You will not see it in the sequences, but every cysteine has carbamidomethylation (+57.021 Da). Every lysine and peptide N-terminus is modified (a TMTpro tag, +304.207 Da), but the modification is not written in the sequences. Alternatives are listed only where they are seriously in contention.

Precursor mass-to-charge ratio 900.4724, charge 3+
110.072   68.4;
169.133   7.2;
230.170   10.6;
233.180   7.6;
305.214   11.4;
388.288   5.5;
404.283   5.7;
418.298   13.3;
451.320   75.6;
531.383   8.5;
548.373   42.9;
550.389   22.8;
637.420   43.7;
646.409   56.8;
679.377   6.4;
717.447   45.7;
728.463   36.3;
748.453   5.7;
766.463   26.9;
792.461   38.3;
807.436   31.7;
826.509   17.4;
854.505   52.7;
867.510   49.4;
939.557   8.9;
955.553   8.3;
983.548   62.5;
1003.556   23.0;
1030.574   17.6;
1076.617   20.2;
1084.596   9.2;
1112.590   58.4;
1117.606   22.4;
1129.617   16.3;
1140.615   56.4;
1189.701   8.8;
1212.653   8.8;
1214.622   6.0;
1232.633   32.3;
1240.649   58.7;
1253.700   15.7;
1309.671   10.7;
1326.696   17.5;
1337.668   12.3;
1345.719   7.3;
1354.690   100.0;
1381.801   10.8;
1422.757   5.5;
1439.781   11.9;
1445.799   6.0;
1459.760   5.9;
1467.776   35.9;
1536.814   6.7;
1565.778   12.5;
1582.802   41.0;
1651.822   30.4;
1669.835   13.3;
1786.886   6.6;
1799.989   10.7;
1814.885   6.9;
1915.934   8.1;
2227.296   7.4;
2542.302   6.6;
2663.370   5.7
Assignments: y(1) +K = 451.320 | y(2) +V = 550.389 | y(3) +S = 637.420 | y(4) +E = 766.463 | y(5) +T = 867.510 | y(6) +Y = 1030.574 | y(7) +S = 1117.606 | y(8) +D = 1232.633 | y(9) +I = 1345.719 | y(10) +N = 1459.760 | b(1) +L = 418.298 | b(2) +L = 531.383 | b(3) +D = 646.409 | b(4) +A = 717.447 | b(5) +H = 854.505 | b(6) +E = 983.548 | b(7) +E = 1112.590 | b(8) +Q = 1240.649 | b(9) +N = 1354.690 | b(10) +I = 1467.776 | b(11) +D = 1582.802 | b(12) +S = 1669.835 | y(4)-H2O = 748.453 | y(8)-H2O = 1214.622 | b(9)-NH3 = 1337.668 | b(11)-NH3 = 1565.778 | b(12)-H2O = 1651.822 | b(13)-H2O = 1814.885 | b(14)-H2O = 1915.934 | a(5) = 826.509 | a(6) = 955.553 | a(7) = 1084.596 | a(8) = 1212.653 | a(9) = 1326.696 | a(10) = 1439.781 | imm. H = 110.072 | cleaved tag = 305.214
Top hit: LLDAHEEQNIDSYTESVK - very high, 99%
Bonds covered: 17 of 17; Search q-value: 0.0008; Order taken from the database: none

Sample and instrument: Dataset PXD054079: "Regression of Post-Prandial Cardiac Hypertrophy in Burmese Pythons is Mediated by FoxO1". This sample is of Python bivittatus origin. Conditions of this sample: material: heart ventricle tissue; mixed: pooled feeding timepoints (TMT multiplex). The proteins had been digested by trypsin. Instrument: Q Exactive HF-X. Fragments with a clear isotope pattern were recalculated as singly charged ions.